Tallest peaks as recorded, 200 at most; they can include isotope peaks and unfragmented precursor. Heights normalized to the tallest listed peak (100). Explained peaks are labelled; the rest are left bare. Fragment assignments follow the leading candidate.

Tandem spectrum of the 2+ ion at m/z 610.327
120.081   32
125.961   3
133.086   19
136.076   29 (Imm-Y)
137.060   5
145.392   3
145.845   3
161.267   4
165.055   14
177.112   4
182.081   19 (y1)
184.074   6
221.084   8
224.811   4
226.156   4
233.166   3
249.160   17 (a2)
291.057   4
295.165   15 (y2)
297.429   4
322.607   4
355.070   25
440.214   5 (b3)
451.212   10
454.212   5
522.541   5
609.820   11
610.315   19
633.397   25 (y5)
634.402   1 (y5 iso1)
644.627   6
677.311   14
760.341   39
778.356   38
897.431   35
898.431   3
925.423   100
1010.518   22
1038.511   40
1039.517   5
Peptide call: YLYM[+15.9949]PKLLY (firm, 98%)
Formula: C61H90N10O14S
Monoisotopic mass: 1218.6359 Da
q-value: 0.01
From protein: Epidermal retinol dehydrogenase 2 (SDR16C5, Q8N3Y7)
Protein positions: 264-272
Species: Homo sapiens
Residues whose order the peaks leave open: Y1-Y3, P5-L7
Further peaks fit a co-eluting peptide: RMYPETFLY (2+), giving b3 (451.212) | b5 (677.311) | b6 (778.356) | b7 (925.423) | b8 (1038.511)

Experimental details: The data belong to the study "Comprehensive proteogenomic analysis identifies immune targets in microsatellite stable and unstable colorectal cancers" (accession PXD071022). Biological source: Homo sapiens. The sample: material: primary tumor tissue (colon); clinical group: mucinous adenocarcinoma; extract: HLA class I peptides (W6/32 immunoprecipitation). Which protease was used? None; the peptides were measured undigested. Note that the instrument was Orbitrap Ascend.